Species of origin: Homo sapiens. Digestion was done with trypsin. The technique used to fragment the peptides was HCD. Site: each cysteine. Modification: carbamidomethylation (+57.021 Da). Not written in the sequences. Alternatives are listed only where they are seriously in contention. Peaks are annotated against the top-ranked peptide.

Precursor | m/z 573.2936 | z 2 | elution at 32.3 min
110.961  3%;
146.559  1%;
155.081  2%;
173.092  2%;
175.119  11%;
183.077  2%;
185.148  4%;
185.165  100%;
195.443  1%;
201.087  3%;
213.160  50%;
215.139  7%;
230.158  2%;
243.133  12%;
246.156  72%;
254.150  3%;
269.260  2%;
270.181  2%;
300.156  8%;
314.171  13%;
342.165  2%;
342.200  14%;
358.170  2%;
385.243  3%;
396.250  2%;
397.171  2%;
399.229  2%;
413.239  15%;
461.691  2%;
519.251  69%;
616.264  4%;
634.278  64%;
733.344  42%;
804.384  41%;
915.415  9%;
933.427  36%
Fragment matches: int. EA-CO 173.092, y1 175.119, int. EA-H2O 183.077, a2 185.165, int. EA 201.087, b2 213.160, int. LE-CO 215.139, int. LE 243.133, y2 246.156, int. EAV 300.156, int. LEA 314.171, b3 342.200, y7-H2O++ 358.170, a4 385.243, b4 413.239, y5 519.251, y6-H2O 616.264, y6 634.278, y7 733.344, y8 804.384, y9-H2O 915.415, y9 933.427
Ranking:
- VLEAVN[Deamidated]GTDAR (0.99)
PTMs: deamidation on N6
Formula: C47H80N14O19
Calculated mass: 1144.5724 Da
Precursor error: +0.2 ppm
Order not shown by the fragments: V1-L2, G7-D9